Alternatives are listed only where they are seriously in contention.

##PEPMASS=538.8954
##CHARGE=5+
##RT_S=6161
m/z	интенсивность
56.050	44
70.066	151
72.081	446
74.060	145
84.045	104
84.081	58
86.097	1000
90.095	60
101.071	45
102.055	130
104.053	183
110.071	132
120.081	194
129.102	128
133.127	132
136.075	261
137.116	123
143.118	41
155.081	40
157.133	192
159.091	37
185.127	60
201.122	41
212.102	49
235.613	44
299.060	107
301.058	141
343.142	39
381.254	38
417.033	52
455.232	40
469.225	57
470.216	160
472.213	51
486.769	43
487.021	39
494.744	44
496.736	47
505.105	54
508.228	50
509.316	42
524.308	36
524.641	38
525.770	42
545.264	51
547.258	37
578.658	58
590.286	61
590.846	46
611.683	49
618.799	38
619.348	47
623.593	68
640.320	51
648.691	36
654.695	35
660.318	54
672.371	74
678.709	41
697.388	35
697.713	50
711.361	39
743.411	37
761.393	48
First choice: EAMRIGAEVYHNLKNVIKEKYGK [90%]
PTMs: none
Molecular formula: C120H196N34O34S
Monoisotopic mass: 2689.4374 Da
Precursor mass error: +1.2 ppm
From protein: Alpha-enolase (ENO1, P06733)
Position in protein: 180-202
Species: Homo sapiens
Order taken from the database: E1-I5, G6-A7, H11-G22
Explained peaks: immonium L/I at 86.097, immonium V at 72.081, immonium Y at 136.075, immonium M at 104.053, b4-H2O at 470.216, y1^2 at 74.060, immonium H at 110.071, a1 at 102.055, y1-H2O at 129.102, immonium E-H2O at 84.045, y14^3 at 578.658, immonium K-NH3 at 84.081, b6-H2O at 640.320, y15^3 at 611.683, b4-H2O^2 at 235.613, b7-H2O at 711.361, y13^3+i at 524.641, y13^3 at 524.308, y18^3 at 697.388, y16^3 at 654.695

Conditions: Sample source (organism): Homo sapiens. Sample conditions: strain: U2OS; material: cells; method: SILAC labelling, Q Exactive. Cleavage enzyme: trypsin. Fragmented by HCD.